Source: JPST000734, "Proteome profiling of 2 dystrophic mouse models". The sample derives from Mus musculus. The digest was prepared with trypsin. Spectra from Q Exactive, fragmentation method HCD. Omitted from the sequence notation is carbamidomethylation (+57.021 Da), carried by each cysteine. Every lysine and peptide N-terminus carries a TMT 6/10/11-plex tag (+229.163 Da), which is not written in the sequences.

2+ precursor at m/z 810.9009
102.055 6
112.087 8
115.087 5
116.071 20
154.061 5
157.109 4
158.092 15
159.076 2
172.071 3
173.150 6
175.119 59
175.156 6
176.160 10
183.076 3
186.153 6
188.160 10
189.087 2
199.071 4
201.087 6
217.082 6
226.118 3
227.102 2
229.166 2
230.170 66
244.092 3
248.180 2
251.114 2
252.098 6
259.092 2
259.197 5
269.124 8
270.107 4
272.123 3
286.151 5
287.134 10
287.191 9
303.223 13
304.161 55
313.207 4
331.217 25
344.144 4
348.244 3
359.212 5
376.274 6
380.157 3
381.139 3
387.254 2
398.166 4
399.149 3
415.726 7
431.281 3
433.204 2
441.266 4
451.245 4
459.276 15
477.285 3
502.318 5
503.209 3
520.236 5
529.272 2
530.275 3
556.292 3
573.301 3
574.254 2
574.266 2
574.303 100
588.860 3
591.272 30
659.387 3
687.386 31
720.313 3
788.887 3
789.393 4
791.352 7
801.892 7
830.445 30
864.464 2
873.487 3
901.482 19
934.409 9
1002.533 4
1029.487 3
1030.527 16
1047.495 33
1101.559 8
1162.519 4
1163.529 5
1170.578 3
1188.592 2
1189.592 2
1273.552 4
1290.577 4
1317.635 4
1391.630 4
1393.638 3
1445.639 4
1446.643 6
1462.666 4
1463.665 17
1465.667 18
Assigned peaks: 102.055 (imm. E), 112.087 (imm. R-NH3), 157.109 (y1-H2O), 158.092 (y1-NH3), 159.076 (internal AS), 175.119 (y1), 183.076 (internal AE-H2O), 189.087 (internal SE-CO), 199.071 (internal SE-H2O), 201.087 (internal AE), 217.082 (internal SE), 230.170 (cleaved tag), 244.092 (internal QD), 259.092 (internal EE), 272.123 (internal AEA), 286.151 (y2-H2O), 287.134 (y2-NH3), 303.223 (a1), 304.161 (y2), 331.217 (b1), 344.144 (internal E(+14.02)AE), 431.281 (a2), 433.204 (y3), 441.266 (b2-H2O), 459.276 (b2), 503.209 (y4-NH3), 520.236 (y4), 556.292 (b3-H2O), 574.303 (b3), 591.272 (y5), 659.387 (a4), 687.386 (b4), 720.313 (y6), 791.352 (y7), 801.892 (parent-H2O++), 830.445 (b5), 873.487 (a6), 901.482 (b6), 934.409 (y8), 1002.533 (a7), 1029.487 (y9-H2O), 1030.527 (b7), 1047.495 (y9), 1101.559 (b8), 1162.519 (y10), 1163.529 (y10 isotope), 1170.578 (b9-H2O), 1188.592 (b9), 1189.592 (b9 isotope), 1273.552 (y11-NH3), 1290.577 (y11), 1317.635 (b10)
Best candidate: TQDIE(+14.02)AEASEER, highly likely, 90%
Monoisotopic mass: 1619.7841 Da
Explained intensity: 73%
Cleavages seen: 11 of 11
Precursor neutral mass: 1619.787 Da
Residues the ladder does not order: none